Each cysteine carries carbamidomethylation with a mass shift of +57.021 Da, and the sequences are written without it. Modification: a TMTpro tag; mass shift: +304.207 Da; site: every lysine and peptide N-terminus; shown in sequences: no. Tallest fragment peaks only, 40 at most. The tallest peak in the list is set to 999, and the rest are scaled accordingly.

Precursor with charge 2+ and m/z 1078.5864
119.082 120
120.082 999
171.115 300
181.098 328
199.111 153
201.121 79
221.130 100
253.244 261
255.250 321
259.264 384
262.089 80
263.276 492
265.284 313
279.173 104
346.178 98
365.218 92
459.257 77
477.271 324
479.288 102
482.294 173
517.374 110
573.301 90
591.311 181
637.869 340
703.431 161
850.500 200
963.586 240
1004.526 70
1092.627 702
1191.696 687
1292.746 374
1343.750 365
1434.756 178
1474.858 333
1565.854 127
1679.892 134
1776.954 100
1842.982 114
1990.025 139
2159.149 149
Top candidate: LVGEFLEVTCINPTFI
Chance of being right: 99%
Calculated monoisotopic mass: 2155.1560 Da; Error: +1.1 ppm; Bonds covered: 11 of 15; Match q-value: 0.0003; Source protein: Lysine--tRNA ligase (KARS1, P37879); Species: Cricetulus griseus; Peptide ends: one end was not made by the enzyme; Order taken from the database: L1-V2, G3-E4, C10-I11, F15-I16
Matched peaks:
119.082 120 unknown
120.082 999 F immonium
171.115 300 unknown
181.098 328 unknown
199.111 153 unknown
201.121 79 unknown
221.130 100 unknown
253.244 261 unknown
255.250 321 unknown
259.264 384 unknown
262.089 80 unknown
263.276 492 unknown
265.284 313 unknown
279.173 104 y2
346.178 98 internal-PTF
365.218 92 unknown
459.257 77 y4-H2O
477.271 324 y4
479.288 102 unknown
482.294 173 unknown
517.374 110 b2
573.301 90 y5-H2O
591.311 181 y5
637.869 340 unknown
703.431 161 b4
850.500 200 b5
963.586 240 b6
1004.526 70 unknown
1092.627 702 b7
1191.696 687 b8
1292.746 374 b9
1343.750 365 unknown
1434.756 178 b10-H2O
1474.858 333 unknown
1565.854 127 b11
1679.892 134 b12
1776.954 100 b13
1842.982 114 unknown
1990.025 139 unknown
2159.149 149 unknown

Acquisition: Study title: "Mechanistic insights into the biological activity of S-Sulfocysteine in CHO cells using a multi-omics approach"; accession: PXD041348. Sample: Cricetulus griseus. For digestion, trypsin was used. Mass spectrometer: timsTOF Pro.